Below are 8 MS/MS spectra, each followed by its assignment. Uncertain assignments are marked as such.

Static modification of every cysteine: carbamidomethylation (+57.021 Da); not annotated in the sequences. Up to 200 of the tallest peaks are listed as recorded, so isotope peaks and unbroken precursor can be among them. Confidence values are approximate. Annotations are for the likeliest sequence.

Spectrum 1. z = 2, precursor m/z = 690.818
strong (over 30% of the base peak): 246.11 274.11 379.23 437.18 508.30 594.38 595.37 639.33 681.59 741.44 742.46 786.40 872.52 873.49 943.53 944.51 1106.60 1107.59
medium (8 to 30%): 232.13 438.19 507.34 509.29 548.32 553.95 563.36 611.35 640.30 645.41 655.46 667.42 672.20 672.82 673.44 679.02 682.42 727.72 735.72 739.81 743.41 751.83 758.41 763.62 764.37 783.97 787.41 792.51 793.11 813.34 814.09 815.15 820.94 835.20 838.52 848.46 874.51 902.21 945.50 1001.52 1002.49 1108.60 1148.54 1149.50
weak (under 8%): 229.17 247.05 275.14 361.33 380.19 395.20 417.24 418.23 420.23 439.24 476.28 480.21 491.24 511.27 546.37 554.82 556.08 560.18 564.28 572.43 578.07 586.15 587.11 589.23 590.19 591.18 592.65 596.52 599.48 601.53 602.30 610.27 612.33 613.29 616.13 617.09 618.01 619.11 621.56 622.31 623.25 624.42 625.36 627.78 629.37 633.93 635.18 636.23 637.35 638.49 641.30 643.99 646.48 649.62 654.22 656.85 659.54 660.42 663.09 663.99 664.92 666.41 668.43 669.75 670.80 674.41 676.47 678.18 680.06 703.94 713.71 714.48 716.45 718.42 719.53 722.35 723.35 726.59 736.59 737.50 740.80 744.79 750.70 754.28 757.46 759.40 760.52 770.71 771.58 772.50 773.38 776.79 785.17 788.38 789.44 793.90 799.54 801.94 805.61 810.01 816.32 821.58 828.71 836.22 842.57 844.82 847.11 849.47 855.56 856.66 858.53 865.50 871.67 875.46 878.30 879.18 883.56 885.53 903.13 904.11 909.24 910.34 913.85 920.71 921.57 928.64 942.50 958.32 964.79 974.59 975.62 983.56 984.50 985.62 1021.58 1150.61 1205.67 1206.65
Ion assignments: y2 (232.13), y3 (379.23), y4 (507.34), y5 (594.38), y6 (741.44), y7 (872.52), y8 (943.53), y9 (1106.60), y9++ (553.95), b2 (274.11), b3 (437.18), b4 (508.30), b5 (639.33), b6 (786.40), b8 (1001.52), b9 (1148.54), b10 (1205.67), a2 (246.11), a5 (611.35), a6 (758.41), p-H2O++ (681.59), y3 isotope (380.19), b3 isotope (438.19), b4 isotope (509.29), y5 isotope (595.37), b5 isotope (640.30), y6 isotope (742.46), b6 isotope (787.41), y8 isotope (944.51), y9 isotope (1107.59), b9 isotope (1149.50), b10 isotope (1206.65)
Rank 1: CLYAMFSQFGR via the M+1 peak
Confidence: 0.99
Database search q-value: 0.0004

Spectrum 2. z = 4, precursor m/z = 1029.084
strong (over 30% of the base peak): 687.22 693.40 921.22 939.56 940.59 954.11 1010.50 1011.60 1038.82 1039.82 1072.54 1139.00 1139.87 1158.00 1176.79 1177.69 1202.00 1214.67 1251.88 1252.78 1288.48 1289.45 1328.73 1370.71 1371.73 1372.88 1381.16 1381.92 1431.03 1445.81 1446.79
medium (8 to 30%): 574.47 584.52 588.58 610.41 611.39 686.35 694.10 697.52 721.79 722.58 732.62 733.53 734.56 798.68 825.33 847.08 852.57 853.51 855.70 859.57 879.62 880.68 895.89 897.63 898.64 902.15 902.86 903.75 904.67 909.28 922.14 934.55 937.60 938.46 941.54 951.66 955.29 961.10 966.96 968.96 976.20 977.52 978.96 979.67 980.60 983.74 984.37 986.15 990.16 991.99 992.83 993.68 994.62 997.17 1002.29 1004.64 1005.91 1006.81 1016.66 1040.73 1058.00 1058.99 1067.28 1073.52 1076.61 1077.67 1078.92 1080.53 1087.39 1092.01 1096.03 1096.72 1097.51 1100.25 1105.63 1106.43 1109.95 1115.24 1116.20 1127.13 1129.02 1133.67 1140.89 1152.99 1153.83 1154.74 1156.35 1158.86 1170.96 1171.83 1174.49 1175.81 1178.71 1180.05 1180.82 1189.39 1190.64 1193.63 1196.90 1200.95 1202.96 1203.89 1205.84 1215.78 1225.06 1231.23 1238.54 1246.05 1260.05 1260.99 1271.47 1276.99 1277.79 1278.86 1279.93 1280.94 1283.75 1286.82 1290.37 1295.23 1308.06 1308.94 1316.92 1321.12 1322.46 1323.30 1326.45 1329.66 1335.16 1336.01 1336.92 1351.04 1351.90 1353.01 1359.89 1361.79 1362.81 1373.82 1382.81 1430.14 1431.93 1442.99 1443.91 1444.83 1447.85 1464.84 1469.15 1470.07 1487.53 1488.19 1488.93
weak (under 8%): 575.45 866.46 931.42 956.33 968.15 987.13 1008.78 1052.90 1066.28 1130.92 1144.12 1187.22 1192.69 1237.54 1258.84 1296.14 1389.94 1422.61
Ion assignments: y5 (574.47), y7 (852.57), y8 (939.56), y10 (1175.81), y12 (1371.73), y19+++ (693.40), y20++ (1096.72), y24++ (1288.48), y26++ (1381.16), y26+++ (921.22), y27+++ (954.11), b5 (584.52), b6 (697.52), b8 (897.63), b11 (1251.88), b12 (1351.04), b26++ (1370.71), b36+++ (1289.45), b13-H2O (1389.94), b19-H2O++ (1008.78), y9 or y19++ (1038.82), y32+++ or b10 (1139.00), b8 isotope (898.64), y8 isotope (940.59), b12 isotope (1351.90), y12 isotope (1372.88)
Rank 1: KTQLLLTVLQLVGQGNVLDRPNPGIAPVHVSYDNTLVK via the M+3 peak
Confidence: 0.40
Competing matches: KTQLLLTVLQLVGQGN(+0.98)VLDRPNPGIAPVHVSYDNTLVK via the M+2 peak (0.30); KTQLLLTVLQLVGQGNVLDRPN(+0.98)PGIAPVHVSYDNTLVK via the M+2 peak (0.15); KTQLLLTVLQLVGQ(+0.98)GNVLDRPNPGIAPVHVSYDNTLVK via the M+2 peak (0.05)

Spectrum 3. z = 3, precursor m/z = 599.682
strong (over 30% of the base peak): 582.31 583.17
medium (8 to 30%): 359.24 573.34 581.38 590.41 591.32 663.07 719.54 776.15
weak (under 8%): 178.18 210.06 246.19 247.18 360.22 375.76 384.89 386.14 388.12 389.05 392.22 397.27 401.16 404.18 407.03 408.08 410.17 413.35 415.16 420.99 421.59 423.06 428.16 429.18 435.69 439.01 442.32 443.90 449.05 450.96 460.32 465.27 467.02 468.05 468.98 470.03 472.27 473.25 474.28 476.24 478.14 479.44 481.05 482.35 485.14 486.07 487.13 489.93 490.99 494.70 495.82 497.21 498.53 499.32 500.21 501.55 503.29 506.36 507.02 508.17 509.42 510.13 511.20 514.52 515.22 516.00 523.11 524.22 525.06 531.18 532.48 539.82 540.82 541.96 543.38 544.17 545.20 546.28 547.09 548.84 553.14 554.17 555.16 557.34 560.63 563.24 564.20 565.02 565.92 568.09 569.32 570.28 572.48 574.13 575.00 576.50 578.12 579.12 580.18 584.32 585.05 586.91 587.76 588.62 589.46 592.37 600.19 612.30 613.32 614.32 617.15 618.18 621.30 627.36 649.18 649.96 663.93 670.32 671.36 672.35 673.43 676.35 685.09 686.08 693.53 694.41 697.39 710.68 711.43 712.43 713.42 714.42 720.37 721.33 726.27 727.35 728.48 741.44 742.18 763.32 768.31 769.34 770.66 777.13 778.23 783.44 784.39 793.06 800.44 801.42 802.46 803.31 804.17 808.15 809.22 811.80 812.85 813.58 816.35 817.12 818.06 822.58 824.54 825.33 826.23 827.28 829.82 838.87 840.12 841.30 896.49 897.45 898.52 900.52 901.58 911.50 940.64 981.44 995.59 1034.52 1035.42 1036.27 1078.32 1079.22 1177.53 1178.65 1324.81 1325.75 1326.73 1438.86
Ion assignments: y2 (246.19), y3 (359.24), y4 (472.27), y6 (672.35), y7 (801.42), y8 (900.52), b5 (428.16), b7 (612.30), b8 (711.43), b11 (896.49), b12++ (498.53), b14++ (627.36), b15++ (663.07), b16++ (719.54), b17++ (776.15), y3 isotope (360.22), y6 isotope (673.43), b11 isotope (897.45), y8 isotope (901.58)
Rank 1: TAAALALVGGAVEEALIAR via the M+1 peak
Confidence: 0.90
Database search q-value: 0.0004

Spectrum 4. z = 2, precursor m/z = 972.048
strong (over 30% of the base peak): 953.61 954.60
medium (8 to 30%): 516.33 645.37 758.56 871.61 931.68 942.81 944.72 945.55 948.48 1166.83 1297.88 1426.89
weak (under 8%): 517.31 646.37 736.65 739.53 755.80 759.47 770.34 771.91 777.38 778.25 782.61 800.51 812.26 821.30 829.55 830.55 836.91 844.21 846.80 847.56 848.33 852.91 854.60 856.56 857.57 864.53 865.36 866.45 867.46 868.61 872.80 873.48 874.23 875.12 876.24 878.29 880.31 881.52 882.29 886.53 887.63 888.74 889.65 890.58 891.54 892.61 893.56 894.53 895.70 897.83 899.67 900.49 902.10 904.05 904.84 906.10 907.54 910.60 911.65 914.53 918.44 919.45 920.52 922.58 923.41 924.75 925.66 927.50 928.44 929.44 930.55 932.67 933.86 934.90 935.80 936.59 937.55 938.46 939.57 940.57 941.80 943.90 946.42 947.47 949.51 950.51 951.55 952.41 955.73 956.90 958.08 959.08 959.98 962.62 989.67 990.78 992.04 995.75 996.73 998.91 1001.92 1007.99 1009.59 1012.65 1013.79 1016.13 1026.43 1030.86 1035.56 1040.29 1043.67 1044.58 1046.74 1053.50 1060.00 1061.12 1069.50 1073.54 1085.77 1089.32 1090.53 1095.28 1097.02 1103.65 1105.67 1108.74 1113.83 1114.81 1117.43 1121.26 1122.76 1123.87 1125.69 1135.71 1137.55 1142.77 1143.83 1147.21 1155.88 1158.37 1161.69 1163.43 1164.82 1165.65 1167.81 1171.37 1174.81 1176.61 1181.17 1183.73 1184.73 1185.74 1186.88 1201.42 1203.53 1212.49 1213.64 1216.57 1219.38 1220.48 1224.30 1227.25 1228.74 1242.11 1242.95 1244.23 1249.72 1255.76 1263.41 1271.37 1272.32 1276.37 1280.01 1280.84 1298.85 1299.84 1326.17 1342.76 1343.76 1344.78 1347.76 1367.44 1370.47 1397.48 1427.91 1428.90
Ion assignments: y4 (516.33), y5 (645.37), y6 (758.56), y7 (829.55), y8 (930.55), y9 (1043.67), y10 (1142.77), b9 (800.51), b11 (1012.65), b13 (1184.73), b14 (1297.88), b15 (1426.89), b13-H2O (1166.83), a10 (871.61), y4 isotope (517.31), y5 isotope (646.37), y6 isotope (759.47), b11 isotope (1013.79), y9 isotope (1044.58), y10 isotope (1143.83), b13-H2O isotope (1167.81), b13 isotope (1185.74), b14 isotope (1298.85), b15 isotope (1427.91)
Rank 1: GGPAFAVSLVITAIEPMLR via the M+1 peak
Confidence: 0.99
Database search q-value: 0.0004

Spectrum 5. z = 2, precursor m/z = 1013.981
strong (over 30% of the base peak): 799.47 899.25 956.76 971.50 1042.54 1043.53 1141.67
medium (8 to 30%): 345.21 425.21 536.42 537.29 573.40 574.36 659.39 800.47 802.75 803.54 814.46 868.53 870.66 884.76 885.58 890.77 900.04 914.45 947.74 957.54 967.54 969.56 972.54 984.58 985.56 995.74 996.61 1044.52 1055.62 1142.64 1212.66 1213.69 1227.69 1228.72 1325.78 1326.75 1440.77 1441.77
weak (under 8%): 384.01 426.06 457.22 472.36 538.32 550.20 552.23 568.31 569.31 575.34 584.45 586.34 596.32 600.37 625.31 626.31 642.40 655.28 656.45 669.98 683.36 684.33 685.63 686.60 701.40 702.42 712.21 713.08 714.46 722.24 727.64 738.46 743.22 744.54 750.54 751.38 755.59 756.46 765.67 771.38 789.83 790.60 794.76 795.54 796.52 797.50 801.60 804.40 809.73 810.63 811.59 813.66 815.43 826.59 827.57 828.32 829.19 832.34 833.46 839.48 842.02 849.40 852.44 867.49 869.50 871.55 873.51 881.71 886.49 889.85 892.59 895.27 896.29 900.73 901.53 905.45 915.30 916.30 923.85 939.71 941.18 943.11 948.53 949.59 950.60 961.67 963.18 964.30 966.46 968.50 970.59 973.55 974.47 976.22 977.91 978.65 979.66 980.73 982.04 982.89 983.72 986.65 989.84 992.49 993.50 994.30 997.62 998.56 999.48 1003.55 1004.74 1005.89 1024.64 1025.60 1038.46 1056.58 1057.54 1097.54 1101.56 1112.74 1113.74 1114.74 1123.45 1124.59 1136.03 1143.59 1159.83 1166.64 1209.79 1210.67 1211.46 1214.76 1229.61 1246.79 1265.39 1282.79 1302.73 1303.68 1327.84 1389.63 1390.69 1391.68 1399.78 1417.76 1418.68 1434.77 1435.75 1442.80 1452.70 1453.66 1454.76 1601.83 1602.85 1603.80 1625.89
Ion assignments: y3 (425.21), y7 (799.47), y8 (914.45), y9 (971.50), y10 (1042.54), y11 (1141.67), y12 (1212.66), y13 (1325.78), y14 (1440.77), y16 (1625.89), y17++ (870.66), y18++ (899.25), y19++ (956.76), b7 (586.34), b8 (701.40), b9 (814.46), b10 (885.58), b11 (984.58), b12 (1055.62), b14 (1227.69), b18 (1601.83), y19-H2O++ (947.74), b7-H2O (568.31), b7-NH3 (569.31), b8-H2O (683.36), b9-NH3 (797.50), b10-H2O (867.49), b10-NH3 (868.53), b11-NH3 (967.54), y3 isotope (426.06), b8 isotope (702.42), y7 isotope (800.47), b9 isotope (815.43), b10-NH3 isotope (869.50), b10 isotope (886.49), y8 isotope (915.30), b11-NH3 isotope (968.50), y9 isotope (972.54), b11 isotope (985.56), y10 isotope (1043.53), b12 isotope (1056.58), y11 isotope (1142.64), b14 isotope (1228.72), y13 isotope (1326.75), y14 isotope (1441.77), b18 isotope (1602.85)
Rank 1: GGN(+0.98)GNGKDLAVAGDSSTVSYR via the M+1 peak
Confidence: 0.45
Competing matches: GGNGN(+0.98)GKDLAVAGDSSTVSYR via the M+1 peak (0.45)

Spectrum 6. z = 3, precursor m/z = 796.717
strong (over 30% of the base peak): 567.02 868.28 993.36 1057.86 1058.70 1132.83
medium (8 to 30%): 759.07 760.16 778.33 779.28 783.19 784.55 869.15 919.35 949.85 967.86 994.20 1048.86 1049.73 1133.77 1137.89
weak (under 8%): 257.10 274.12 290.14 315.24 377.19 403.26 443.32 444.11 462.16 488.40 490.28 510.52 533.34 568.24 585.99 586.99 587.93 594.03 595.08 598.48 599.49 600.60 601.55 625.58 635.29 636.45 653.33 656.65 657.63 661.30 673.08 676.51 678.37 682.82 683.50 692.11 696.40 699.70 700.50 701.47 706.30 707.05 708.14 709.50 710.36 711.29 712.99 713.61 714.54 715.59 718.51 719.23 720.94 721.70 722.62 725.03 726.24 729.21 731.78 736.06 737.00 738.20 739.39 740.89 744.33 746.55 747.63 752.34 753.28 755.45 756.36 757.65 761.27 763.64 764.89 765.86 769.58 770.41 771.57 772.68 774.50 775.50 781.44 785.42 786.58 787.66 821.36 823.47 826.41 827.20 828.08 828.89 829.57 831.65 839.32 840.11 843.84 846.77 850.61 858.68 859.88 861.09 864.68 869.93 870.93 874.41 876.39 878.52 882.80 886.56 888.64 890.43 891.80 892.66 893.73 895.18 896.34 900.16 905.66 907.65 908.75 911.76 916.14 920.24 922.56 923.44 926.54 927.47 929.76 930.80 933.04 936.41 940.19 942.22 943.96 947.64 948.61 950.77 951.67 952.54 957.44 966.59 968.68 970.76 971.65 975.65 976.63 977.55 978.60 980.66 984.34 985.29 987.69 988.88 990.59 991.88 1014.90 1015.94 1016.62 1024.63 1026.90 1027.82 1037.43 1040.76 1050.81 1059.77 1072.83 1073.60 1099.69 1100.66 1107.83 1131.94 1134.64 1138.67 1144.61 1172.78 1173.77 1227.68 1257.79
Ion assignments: y6 (598.48), y8 (784.55), y10 (1099.69), y12++ (682.82), y13++ (718.51), y14++ (783.19), y16++ (868.28), y17++ (949.85), y18++ (993.36), y19++ (1057.86), y20++ (1137.89), y20+++ (759.07), b2 (274.12), b3 (403.26), b5 (653.33), b5-H2O (635.29), y19-H2O++ or y19-NH3++ (1048.86), y8 isotope (785.42), y10 isotope (1100.66)
Rank 1: LCESYGLEAHQEWADLGLAPK via the M+1 peak
Confidence: 0.98
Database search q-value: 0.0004

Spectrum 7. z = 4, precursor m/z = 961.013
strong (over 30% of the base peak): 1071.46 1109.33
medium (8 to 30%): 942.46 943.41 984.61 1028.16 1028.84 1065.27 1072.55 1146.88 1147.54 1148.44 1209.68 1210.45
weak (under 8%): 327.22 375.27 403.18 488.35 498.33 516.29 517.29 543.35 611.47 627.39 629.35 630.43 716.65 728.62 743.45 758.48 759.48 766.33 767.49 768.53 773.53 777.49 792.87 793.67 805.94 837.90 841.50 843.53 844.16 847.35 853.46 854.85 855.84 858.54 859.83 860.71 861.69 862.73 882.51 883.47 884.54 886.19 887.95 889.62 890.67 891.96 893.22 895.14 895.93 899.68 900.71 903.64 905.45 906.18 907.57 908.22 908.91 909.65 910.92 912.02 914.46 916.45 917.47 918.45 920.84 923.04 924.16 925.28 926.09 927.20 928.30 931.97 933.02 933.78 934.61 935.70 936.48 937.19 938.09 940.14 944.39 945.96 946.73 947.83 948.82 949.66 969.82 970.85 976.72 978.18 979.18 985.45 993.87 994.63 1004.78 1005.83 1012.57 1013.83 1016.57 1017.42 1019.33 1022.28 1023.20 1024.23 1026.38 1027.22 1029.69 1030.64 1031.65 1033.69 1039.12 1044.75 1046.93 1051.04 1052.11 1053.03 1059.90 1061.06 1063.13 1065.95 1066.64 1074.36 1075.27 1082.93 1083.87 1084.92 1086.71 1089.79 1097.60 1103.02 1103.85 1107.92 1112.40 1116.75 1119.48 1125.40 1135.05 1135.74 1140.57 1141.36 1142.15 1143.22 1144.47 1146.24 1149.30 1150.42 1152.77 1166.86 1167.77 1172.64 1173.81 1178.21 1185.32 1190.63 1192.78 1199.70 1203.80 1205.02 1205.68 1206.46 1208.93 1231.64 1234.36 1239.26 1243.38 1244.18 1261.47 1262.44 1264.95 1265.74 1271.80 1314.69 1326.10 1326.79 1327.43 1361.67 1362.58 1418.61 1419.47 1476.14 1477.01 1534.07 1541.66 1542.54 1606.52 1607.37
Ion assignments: y27+++ (984.61), y28+++ (1028.16), b4 (403.18), b5 (516.29), b6 (629.35), b7 (758.48), b8 (889.62), b17-H2O++ (942.46), y29-H2O+++ or y29-NH3+++ (1065.27), b5 isotope (517.29), b6 isotope (630.43), b7 isotope (759.48), b8 isotope (890.67)
Rank 1: ITGMLLEMDNAELLMLLESHEALVSKVDEAIAVLK via the M+2 peak
Confidence: 0.80
Competing matches: ITGMLLEMDN(+0.98)AELLMLLESHEALVSKVDEAIAVLK via the M+1 peak (0.15)

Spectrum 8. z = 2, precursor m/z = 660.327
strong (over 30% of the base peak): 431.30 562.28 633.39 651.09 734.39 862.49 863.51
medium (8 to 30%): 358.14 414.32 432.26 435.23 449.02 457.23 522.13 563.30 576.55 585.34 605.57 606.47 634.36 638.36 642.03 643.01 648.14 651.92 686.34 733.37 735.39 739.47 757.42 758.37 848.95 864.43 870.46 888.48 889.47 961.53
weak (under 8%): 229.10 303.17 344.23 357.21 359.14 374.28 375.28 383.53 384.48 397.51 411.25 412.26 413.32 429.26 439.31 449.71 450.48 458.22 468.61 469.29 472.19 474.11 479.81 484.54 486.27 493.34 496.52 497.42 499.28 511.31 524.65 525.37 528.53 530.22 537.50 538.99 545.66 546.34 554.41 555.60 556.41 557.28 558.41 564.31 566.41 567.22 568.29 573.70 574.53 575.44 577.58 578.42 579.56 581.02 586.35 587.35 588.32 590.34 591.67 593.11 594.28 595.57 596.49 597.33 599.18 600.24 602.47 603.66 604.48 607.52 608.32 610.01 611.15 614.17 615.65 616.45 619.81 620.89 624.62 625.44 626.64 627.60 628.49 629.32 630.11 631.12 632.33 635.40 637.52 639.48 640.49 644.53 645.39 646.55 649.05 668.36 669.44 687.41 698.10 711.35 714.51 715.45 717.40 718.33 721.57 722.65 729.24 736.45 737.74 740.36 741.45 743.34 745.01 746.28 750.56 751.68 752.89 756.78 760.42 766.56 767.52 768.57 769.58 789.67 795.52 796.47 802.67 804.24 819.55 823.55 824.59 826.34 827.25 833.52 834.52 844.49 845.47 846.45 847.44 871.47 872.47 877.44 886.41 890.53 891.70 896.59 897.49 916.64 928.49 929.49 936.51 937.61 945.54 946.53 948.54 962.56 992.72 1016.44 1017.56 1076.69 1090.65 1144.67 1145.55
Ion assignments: y3 (374.28), y4 (431.30), y5 (562.28), y6 (633.39), y7 (734.39), y8 (862.49), y9 (961.53), b3 (358.14), b4 (457.23), b5 (585.34), b6 (686.34), b7 (757.42), b8 (888.48), b9 (945.54), b11 (1144.67), y4-NH3 (414.32), y8-H2O (844.49), b6-H2O (668.36), b7-H2O (739.47), b8-H2O (870.46), b9-NH3 (928.49), a4 (429.26), p-H2O++ (651.09), b3 isotope (359.14), y3 isotope (375.28), y4 isotope (432.26), b4 isotope (458.22), y5 isotope (563.30), b5 isotope (586.35), y6 isotope (634.36), b6 isotope (687.41), y7 isotope (735.39), b7 isotope (758.37), y8 isotope (863.51), b8 isotope (889.47), b9 isotope (946.53), y9 isotope (962.56), b11 isotope (1145.55)
Rank 1: LDEVQTAMGAQR via the M+1 peak
Confidence: 0.99
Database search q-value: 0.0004

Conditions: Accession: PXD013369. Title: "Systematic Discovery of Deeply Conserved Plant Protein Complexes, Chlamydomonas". Organism(s): Chlamydomonas reinhardtii. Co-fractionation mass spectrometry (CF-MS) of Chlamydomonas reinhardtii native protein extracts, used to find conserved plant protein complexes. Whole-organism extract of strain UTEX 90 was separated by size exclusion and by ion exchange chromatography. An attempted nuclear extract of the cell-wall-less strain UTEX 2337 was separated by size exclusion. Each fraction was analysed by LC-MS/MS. Digestion was done with trypsin. Fragments were measured at unit resolution, so match them within 0.5 m/z.